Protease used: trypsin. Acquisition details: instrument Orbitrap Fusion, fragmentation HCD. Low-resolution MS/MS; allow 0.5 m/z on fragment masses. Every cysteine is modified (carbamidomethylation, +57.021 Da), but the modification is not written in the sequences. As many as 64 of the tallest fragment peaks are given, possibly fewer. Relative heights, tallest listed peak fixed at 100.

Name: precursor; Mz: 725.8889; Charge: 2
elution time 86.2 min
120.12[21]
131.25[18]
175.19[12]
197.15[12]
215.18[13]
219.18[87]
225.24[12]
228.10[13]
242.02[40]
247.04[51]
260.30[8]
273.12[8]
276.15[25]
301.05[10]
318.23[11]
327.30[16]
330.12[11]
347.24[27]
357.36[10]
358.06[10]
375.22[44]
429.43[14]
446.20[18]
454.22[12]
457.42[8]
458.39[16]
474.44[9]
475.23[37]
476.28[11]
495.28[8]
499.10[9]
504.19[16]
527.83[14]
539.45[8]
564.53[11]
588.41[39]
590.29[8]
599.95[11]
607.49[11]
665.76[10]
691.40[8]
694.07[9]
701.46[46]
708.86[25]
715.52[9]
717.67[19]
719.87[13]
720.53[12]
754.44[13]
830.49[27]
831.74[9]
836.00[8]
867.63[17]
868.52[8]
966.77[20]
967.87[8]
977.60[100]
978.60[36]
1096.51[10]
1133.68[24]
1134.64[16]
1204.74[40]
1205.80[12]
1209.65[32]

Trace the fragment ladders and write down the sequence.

Precursor m/z 725.8889, charge 2+, neutral mass 1449.763 Da.

y series read C-terminus first; origin at water plus a proton (19.018):
y1 175.19: +156.17 = R
y? 475.23: +300.04 = possibly H + Y, or N + W
y? 588.41: +113.18 = L/I
y? 701.46: +113.05 = L/I
y? 830.49: +129.03 = E
y? 977.60: +147.11 = F
y? 1133.68: +156.08 = possibly R, or G + V
y? 1204.74: +71.06 = A
The gap from the last y ion to the whole peptide (MH+) is 246.03, which corresponds to possibly D + M, or F + V, or M(+15.99) + V

b series, N-terminal residue first, counted from a proton (1.007):
b2 247.04: +246.03 = possibly D + M, or F + V, or M(+15.99) + V
b3 318.23: +71.19 = A
b4 375.22: +56.99 = G
b5 474.44: +99.22 = V

What the steps support is [gap 246.03]AGVFELL[gap 300.04]R; they leave the rest open. L stands for leucine or isoleucine, which have the same mass.

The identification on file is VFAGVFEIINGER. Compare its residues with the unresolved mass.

246.03 Da is VF, whose residues add up to 246.137.
300.04 Da is NGE, whose residues add up to 300.107.
Calculated mass 1449.762 Da; observed 1449.763 Da.

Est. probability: 0.99
Interpreted peaks: F immonium 120.12; y1 175.19; a2 219.18; b2 247.04; b3 318.23; a4 347.24; b4 375.22; b5 474.44; y4 475.23; y4 isotope 476.28; y5 588.41; y6 701.46; y7 830.49; y8 977.60; y8 isotope 978.60; y10 1133.68; y10 isotope 1134.64; y11 1204.74; y11 isotope 1205.80